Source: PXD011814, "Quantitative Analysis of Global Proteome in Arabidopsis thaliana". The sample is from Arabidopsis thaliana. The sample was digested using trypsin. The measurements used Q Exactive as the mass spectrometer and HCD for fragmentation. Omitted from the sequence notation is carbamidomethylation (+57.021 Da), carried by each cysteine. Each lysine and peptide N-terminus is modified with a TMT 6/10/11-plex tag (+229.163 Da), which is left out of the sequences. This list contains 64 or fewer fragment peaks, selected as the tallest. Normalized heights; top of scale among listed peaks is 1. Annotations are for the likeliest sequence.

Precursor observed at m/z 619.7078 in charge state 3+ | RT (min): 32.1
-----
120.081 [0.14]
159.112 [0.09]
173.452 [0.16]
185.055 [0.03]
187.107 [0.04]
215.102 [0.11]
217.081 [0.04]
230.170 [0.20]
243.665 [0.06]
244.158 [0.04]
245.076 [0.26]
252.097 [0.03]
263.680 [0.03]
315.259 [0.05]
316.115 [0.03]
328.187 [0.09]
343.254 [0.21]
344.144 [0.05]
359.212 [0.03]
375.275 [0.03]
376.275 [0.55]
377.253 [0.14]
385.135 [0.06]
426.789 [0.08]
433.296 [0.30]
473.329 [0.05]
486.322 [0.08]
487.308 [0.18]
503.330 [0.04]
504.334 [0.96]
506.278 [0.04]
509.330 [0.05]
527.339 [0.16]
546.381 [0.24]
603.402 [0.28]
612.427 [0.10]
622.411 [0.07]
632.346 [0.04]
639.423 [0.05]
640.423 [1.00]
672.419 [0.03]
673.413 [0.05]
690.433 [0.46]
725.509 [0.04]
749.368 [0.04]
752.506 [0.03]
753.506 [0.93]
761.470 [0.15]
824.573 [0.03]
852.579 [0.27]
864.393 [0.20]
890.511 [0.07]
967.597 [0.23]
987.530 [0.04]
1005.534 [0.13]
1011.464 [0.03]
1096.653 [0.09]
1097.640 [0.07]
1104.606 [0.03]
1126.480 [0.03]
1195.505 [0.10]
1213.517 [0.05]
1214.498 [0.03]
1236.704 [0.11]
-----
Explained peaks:
| m/z | ion |
|---|---|
| 376.275 | y1+ +K |
| 504.334 | y2+ +Q |
| 603.402 | y3+ +V |
| 690.433 | y4+ +S |
| 761.470 | y5+ +A |
| 890.511 | y6+ +E |
| 1005.534 | y7+ +D |
| 1104.606 | y8+ +V |
| 343.254 | b1+ +L |
| 527.339 | b3+ +PS |
| 640.423 | b4+ +I |
| 753.506 | b5+ +L |
| 852.579 | b6+ +V |
| 967.597 | b7+ +D |
| 1096.653 | b8+ +E |
| 486.322 | y2-H2O+ |
| 487.308 | y2-NH3+ |
| 244.158 | y2-NH3++ |
| 672.419 | y4-H2O+ |
| 673.413 | y4-NH3+ |
| 987.530 | y7-H2O+ |
| 509.330 | b3-H2O+ |
| 622.411 | b4-H2O+ |
| 1236.704 | b10-H2O+ |
| 315.259 | a1+ |
| 612.427 | a4+ |
| 725.509 | a5+ |
| 159.112 | int(SV-CO) |
| 187.107 | int(SV) |
| 215.102 | int(VD) |
| 217.081 | int(DE-CO) |
| 245.076 | int(DE) |
| 316.115 | int(DEA) |
| 328.187 | int(LVD) |
| 344.144 | int(VDE) |
| 230.170 | intact tag |
Possible sequences:
  LPSILVDEASVQK	firm, 99%
Chemical formula: C78[13C]8H147N17[15N]2O25; Monoisotopic mass: 1856.1025 Da; Order taken from the database: P2-S3